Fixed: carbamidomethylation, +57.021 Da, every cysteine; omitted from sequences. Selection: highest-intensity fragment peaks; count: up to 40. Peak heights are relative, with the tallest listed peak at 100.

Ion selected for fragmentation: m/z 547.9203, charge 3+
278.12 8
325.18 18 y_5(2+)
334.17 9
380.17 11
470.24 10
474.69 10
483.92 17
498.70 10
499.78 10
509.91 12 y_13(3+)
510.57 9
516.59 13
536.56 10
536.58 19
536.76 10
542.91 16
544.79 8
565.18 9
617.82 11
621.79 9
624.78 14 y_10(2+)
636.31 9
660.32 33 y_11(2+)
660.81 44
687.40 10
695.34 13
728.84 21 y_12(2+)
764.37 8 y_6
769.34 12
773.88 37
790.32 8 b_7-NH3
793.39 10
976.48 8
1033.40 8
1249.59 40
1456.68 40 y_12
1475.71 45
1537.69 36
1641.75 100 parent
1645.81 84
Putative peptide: NAHASYYADRFNGR
Confidence in the match: 90%
Modified residues: none | Formula: C71H100N24O22 | Theoretical neutral mass: 1640.7444 Da | Mass error: -3.2 ppm | Share of listed intensity explained: 31% | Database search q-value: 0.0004 | Protein's organism: Flavobacterium johnsoniae | Residues whose order the peaks leave open: S5-A8, R10-R14

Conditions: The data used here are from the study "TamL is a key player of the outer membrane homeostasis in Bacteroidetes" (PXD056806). The sample was sourced from Flavobacterium johnsoniae. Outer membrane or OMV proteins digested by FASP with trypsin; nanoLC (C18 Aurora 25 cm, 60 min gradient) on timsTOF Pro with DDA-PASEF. Enzymatic digestion was performed using trypsin. Recorded on timsTOF Pro.